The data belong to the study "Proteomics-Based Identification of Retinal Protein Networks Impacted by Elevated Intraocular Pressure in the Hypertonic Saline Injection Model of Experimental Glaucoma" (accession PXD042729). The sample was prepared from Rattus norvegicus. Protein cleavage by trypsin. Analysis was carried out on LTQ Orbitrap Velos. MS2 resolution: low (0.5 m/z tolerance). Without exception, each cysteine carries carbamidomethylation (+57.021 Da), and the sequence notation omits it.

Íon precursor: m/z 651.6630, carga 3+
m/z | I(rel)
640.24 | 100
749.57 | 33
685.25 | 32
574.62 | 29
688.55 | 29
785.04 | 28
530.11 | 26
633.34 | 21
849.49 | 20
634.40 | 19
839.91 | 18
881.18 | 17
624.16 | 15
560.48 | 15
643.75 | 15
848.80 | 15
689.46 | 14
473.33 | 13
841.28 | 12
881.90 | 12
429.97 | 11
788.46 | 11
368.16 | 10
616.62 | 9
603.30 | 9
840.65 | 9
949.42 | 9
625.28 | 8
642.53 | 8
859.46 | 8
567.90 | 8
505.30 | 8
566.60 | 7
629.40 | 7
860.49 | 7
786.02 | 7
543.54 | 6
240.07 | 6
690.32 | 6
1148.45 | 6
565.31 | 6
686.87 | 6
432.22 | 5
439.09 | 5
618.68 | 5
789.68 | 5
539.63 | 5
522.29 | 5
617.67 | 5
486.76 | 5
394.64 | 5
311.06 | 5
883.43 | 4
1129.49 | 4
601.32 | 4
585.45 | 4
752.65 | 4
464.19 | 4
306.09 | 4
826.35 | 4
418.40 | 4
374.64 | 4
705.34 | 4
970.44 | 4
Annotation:
* 368.16 = b3-NH3
* 432.22 = y3
* 486.76 = y8^2+
* 560.48 = y4
* 574.62 = b11-H2O^2+
* 585.45 = b5
* 616.62 = y11^2+
* 624.16 = b12-H2O^2+
* 685.25 = y12^2+
* 688.55 = b13-H2O^2+
* 705.34 = b6-NH3
* 749.57 = y13^2+
* 785.04 = y14^2+
* 788.46 = y6
* 859.46 = y7
* 881.18 = b16-H2O^2+
Assignment: QQQAEHATSLAVEKQER
Posterior probability: 99%
PTMs: none | Mass error: -2.0 ppm | Explained intensity: 34% | Bond coverage: 9 of 16 | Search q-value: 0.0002 | Observed mass: 1951.967 Da